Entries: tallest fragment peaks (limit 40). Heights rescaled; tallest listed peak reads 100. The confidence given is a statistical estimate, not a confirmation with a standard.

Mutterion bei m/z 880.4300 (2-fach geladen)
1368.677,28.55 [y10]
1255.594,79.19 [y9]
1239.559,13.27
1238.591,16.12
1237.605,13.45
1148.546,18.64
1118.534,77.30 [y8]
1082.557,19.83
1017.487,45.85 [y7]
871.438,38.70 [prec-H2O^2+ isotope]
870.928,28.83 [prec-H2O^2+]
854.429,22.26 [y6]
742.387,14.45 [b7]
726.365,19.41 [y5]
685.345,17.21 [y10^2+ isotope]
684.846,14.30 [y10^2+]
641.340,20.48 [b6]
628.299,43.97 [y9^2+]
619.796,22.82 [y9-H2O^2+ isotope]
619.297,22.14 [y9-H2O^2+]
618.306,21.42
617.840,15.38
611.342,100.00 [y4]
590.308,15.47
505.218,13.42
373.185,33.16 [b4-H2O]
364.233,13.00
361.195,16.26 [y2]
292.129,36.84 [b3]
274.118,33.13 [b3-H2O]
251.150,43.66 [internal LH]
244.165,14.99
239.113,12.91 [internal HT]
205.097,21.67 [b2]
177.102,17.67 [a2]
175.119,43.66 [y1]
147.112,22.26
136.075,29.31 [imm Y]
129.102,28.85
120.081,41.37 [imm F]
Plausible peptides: {"GFSVLHTYQDHLWR isolated at M+1": "probable, 90%"}
Mods: none | Cleavages seen: 11 of 13 | Protein match: Eukaryotic translation initiation factor 2D (EIF2D, P41214) | Position in protein: 165-178 | Species: Homo sapiens

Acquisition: The sample is from Homo sapiens. Recorded for this sample: run type: fraction series; strain: HEK293; material: cells; dose: 250 µg peptide; fraction: 06. The proteins underwent trypsin digestion. Fragmentation = HCD.